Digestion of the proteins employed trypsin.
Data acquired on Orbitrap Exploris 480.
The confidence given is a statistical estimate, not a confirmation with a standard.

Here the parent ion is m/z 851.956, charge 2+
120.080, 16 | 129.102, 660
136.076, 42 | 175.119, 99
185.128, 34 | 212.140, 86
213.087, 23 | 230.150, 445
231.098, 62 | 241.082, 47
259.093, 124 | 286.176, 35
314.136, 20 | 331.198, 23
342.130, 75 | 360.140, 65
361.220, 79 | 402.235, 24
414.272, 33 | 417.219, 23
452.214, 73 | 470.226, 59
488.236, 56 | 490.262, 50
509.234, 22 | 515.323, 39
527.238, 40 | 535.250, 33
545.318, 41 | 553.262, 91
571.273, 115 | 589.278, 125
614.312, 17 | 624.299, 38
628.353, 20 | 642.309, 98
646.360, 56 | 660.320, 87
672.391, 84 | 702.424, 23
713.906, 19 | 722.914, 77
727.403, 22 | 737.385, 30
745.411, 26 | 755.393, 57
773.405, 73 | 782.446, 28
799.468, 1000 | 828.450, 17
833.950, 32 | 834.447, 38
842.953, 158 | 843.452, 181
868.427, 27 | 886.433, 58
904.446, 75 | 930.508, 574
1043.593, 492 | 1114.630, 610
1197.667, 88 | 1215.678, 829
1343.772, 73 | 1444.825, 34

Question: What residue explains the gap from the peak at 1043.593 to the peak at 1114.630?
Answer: Here the gap is 71.037, a match for alanine (A) with its residue mass of 71.037.

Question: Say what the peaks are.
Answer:
175.119 → y1
361.220 → y3
490.262 → y4
799.468 → y7
930.508 → y8
1043.593 → y9
1114.630 → y10
1215.678 → y11
1343.772 → y12
672.391 → y12²⁺
1444.825 → y13
722.914 → y13²⁺
259.093 → b2
360.140 → b3
488.236 → b4
589.278 → b5
660.320 → b6
773.405 → b7
904.446 → b8
782.446 → y7-NH3
1197.667 → y11-H2O
713.906 → y13-H2O²⁺
241.082 → b2-H2O
342.130 → b3-H2O
470.226 → b4-H2O
571.273 → b5-H2O
642.309 → b6-H2O
755.393 → b7-H2O
886.433 → b8-H2O
231.098 → a2
745.411 → a7
842.953 → precursor-H2O²⁺
185.128 → internal AL
212.140 → internal TK-H2O
230.150 → internal TK
286.176 → internal TAL
331.198 → internal TKT
402.235 → internal TKTA
414.272 → internal KTAL
417.219 → internal TALM
843.452 → precursor-H2O²⁺ isotope

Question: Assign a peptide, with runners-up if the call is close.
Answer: EETKTALMPIVESVR (near certain)

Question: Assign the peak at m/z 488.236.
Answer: The ion observed at m/z 488.236 is b4. It represents the first 4 residues (EETK), charge 1+.

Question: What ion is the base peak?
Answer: The ion y7 gives the peak at m/z 799.468; it corresponds to the last 7 residues (PIVESVR), charge 1+.